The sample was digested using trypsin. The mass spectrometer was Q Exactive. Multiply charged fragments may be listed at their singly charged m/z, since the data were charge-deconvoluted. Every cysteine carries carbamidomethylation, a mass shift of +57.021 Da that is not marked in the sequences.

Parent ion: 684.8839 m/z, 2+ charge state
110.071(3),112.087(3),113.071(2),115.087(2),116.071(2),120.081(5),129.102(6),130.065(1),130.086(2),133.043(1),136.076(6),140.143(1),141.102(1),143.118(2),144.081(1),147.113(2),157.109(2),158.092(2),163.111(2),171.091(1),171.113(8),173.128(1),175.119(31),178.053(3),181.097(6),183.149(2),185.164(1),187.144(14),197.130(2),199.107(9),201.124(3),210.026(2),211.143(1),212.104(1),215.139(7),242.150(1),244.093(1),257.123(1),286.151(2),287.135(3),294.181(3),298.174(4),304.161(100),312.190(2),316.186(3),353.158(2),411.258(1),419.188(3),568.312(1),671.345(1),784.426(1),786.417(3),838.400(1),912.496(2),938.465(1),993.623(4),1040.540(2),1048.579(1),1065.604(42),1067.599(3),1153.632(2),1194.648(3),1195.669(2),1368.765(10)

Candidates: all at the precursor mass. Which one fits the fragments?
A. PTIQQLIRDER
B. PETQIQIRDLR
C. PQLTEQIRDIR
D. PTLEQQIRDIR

Candidate A: PTIQQLIRDER. How many b and y ions match? 8 for A, 2 for B, 2 for C and 4 for D.

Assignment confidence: 99%
Peak annotations: [(175.119, "y1"), (304.161, "y2"), (419.188, "y3"), (199.107, "b2"), (312.190, "b3"), (568.312, "b5"), (1065.604, "b9"), (1194.648, "b10"), (157.109, "y1-H2O"), (158.092, "y1-NH3"), (286.151, "y2-H2O"), (287.135, "y2-NH3"), (671.345, "y5-NH3"), (784.426, "y6-NH3"), (912.496, "y7-NH3"), (1040.540, "y8-NH3"), (1153.632, "y9-NH3"), (181.097, "b2-H2O"), (294.181, "b3-H2O"), (1048.579, "b9-NH3"), (171.113, "a2"), (1368.765, "prec"), (187.144, "int(TI-CO)"), (197.130, "int(TI-H2O)"), (215.139, "int(TI)"), (242.150, "int(IQ)"), (257.123, "int(QQ)"), (112.087, "immonium R-NH3")]